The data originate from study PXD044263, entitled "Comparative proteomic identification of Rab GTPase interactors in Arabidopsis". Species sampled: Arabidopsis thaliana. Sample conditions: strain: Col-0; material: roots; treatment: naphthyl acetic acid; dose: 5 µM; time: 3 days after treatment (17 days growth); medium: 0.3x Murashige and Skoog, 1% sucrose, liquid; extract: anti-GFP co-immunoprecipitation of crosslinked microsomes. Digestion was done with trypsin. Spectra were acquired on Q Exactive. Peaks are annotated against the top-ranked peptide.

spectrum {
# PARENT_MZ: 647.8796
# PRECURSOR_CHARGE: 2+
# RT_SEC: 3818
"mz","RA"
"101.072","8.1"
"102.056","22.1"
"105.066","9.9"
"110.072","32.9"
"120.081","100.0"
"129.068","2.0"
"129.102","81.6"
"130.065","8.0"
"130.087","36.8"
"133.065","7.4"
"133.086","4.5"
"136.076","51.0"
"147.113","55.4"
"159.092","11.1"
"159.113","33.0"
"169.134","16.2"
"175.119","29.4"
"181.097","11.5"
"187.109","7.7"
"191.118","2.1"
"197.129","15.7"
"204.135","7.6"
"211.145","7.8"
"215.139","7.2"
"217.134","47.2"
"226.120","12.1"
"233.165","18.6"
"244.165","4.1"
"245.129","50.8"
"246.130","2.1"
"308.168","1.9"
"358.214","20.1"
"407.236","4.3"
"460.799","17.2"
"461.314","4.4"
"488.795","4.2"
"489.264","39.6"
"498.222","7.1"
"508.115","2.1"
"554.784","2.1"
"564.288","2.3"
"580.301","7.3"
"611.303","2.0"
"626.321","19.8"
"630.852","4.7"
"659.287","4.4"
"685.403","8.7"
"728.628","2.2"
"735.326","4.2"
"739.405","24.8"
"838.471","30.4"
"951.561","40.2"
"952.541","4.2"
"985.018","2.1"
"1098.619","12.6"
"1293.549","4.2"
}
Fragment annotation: 147.113 = y1, 489.264 = y5, 626.321 = y6, 739.405 = y7, 838.471 = y8, 951.561 = y9, 1098.619 = y10, 197.129 = b2, 488.795 = b9++, 129.102 = y1-H2O, 130.087 = y1-NH3, 169.134 = a2, 308.168 = int LHG, 407.236 = int VLHG, 110.072 = immonium H, 120.081 = immonium F
Possible identities: {"VPFIVLHGIGDK": "99%"}
PTMs: none; Elemental formula: C62H99N15O15; Monoisotopic mass: 1293.7445 Da; Bonds covered: 8 of 11; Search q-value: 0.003; Measured neutral mass: 1293.745 Da; Cleavage: one end was not made by the enzyme; Order not fixed by the main ion series: V1-P2, G8-I9, G10-D11